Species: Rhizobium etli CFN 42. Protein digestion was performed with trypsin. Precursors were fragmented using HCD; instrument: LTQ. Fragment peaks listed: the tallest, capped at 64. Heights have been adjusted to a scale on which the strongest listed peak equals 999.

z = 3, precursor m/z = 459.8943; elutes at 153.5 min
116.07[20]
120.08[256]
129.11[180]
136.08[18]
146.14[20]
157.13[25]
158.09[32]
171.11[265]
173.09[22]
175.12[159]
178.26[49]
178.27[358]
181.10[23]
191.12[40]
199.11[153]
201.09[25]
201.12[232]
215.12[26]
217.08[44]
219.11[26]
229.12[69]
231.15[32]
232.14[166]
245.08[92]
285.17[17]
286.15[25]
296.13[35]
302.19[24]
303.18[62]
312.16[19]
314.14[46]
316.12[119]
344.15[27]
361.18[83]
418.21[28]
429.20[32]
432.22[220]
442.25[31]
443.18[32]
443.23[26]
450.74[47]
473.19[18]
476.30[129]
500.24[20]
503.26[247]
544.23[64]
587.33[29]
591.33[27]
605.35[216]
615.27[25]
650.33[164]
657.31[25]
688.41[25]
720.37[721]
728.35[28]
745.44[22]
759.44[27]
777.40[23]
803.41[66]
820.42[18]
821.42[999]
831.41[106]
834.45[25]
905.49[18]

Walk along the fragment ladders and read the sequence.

The precursor sits at m/z 459.8943 with charge 3+, so the neutral mass is 1376.661 Da.

Series: y; read from: C-terminus; start: water plus a proton (19.018):
y1 175.12: +156.10 = R
y2 232.14: +57.02 = G
y3 361.18: +129.04 = E
y4 432.22: +71.04 = A
y5 503.26: +71.04 = A
y6 650.33: +147.07 = F
y8 834.45: +184.12 = possibly A + L/I (order not shown)
y9 905.49: +71.04 = A
From the final y ion to the full peptide (MH+): 472.18 = an open gap

From a start of one proton (1.007), the b ions read from the N-terminal end:
b2 229.12: +228.11 = possibly D + L/I, or E + V, or M + P (order not shown)
b3 344.15: +115.03 = D
b4 473.19: +129.04 = E
b5 544.23: +71.04 = A
b6 657.31: +113.08 = L/I
b7 728.35: +71.04 = A

These singly charged ions give only part of the sequence: [228.11]DEALAFAAEGR. L is written for L/I.

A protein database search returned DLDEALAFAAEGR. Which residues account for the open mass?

228.11: DL, 228.111 by calculation
Calculated mass 1376.657 Da; observed 1376.661 Da.

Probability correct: 99%
Interpreted peaks:
ion	m/z
imm(F)	120.08
y1-NH3	158.09
y1	175.12
y3++	181.10
a2	201.12
y2-NH3	215.12
b2	229.12
y2	232.14
internal DEA	316.12
b3	344.15
y3	361.18
internal LDEA	429.20
y4	432.22
b4	473.19
y5	503.26
b5	544.23
y6	650.33
b6	657.31
b7	728.35
y8	834.45
y9	905.49